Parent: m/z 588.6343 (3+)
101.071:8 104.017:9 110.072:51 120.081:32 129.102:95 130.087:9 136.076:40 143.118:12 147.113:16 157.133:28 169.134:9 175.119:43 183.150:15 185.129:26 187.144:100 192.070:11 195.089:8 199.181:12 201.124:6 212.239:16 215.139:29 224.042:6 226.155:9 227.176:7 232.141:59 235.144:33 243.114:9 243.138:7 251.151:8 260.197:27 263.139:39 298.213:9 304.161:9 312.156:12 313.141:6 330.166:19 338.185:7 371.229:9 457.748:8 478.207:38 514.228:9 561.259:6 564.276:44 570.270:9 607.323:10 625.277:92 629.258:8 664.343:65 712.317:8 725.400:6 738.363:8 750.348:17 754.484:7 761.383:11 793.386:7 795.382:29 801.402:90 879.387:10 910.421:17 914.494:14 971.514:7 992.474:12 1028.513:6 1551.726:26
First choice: none found
Neutral mass: 1762.881 Da

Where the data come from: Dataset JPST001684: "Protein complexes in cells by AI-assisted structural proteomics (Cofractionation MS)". The sample analysed here came from Bacillus subtilis subsp. subtilis str. 168. Sample details: strain: 168. Proteins were digested with trypsin. The mass spectrometer was Q Exactive.